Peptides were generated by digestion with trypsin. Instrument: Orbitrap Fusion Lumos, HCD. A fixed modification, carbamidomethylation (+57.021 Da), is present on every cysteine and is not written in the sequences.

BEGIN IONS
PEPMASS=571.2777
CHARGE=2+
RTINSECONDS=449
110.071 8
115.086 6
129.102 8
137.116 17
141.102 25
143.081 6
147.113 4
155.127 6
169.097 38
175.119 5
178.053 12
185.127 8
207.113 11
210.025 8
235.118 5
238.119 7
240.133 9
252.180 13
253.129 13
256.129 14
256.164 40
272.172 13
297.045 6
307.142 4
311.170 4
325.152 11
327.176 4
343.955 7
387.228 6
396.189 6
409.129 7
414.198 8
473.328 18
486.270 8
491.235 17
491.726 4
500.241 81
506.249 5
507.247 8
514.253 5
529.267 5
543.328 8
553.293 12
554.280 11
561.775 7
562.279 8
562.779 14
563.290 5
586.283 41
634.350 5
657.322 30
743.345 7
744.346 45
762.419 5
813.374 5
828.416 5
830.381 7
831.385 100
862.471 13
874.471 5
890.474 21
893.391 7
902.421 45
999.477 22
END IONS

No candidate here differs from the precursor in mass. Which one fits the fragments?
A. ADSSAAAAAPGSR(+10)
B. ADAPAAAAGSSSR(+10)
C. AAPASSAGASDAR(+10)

Candidate C.

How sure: 0.99
Interpreted peaks:
| m/z | ion |
|---|---|
| 115.086 | a2 |
| 141.102 | AP-CO internal |
| 143.081 | b2 |
| 169.097 | AP internal |
| 185.127 | y1 |
| 238.119 | PAS-H2O internal |
| 240.133 | b3 |
| 256.129 | PAS internal |
| 256.164 | y2 |
| 311.170 | b4 |
| 414.198 | PASSA internal |
| 491.235 | y11-H2O^2 |
| 491.726 | y11-NH3^2 |
| 500.241 | y11^2 |
| 529.267 | y5 |
| 562.279 | parent-H2O^2 |
| 586.283 | y6 |
| 657.322 | y7 |
| 744.346 | y8 |
| 813.374 | y9-H2O |
| 831.385 | y9 |
| 902.421 | y10 |
| 999.477 | y11 |